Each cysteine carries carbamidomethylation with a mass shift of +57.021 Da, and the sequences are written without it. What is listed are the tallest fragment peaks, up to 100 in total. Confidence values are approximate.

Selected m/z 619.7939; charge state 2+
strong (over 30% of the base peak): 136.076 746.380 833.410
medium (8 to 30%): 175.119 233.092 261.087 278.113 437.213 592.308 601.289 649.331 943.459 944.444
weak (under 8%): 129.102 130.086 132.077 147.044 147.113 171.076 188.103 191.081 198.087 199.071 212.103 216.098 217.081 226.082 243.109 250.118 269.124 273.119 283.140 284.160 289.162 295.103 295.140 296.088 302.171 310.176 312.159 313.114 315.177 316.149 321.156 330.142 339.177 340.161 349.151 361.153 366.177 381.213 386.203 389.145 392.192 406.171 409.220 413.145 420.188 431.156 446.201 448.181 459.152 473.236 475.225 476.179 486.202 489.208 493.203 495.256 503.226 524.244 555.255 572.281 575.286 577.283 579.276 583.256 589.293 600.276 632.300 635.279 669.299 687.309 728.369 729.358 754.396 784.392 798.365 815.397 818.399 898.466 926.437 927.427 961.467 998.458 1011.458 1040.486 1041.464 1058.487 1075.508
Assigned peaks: y1-H2O at 129.102; y1-NH3 at 130.086; Y immonium at 136.076; y1 at 147.113; int QS-CO at 188.103; int QS-H2O at 198.087; int PN at 212.103; int QS at 216.098; int NQ at 243.109; a2 at 250.118; b2-NH3 at 261.087; int GPN at 269.124; b2 at 278.113; int PNA at 283.140; y2 at 310.176; int NQS at 330.142; int GPNA at 340.161; int NAY at 349.151; int PGPN at 366.177; y3 at 381.213; b3-NH3 at 389.145; b3 at 406.171; int PGPNA at 437.213; int PNAY at 446.201; b4-NH3 at 476.179; b4 at 493.203; y4 at 495.256; y5-NH3 at 575.286; y5 at 592.308; int PGPNAY at 600.276; y6-NH3 at 632.300; y6 at 649.331; y7-NH3 at 729.358; y7 at 746.380; y8-H2O at 815.397; y8 at 833.410; y9-H2O at 943.459; y9-NH3 at 944.444; y9 at 961.467; y10-NH3 at 1058.487; y10 at 1075.508
Sequences that fit:
- YNQSPGPNAYK: very high, 99%
Mods: none
Calculated monoisotopic mass: 1237.5728 Da
Precursor mass error: +0.4 ppm
Backbone bonds with an ion: 10 of 10
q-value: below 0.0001
Source protein: Uncharacterized protein (g.15500, A0A1B6F098)
Precursor neutral mass: 1237.573 Da
Stretches of unproven order: none

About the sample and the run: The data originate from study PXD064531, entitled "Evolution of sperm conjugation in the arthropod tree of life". Sample conditions: organism: Cuerna striata; material: spermatostyles (pooled from several males); extract: SDS-PAGE gel slice, in-gel tryptic digest; fraction: gel slice 3. The peptides result from digestion with trypsin. Source instrument: Orbitrap Fusion Lumos.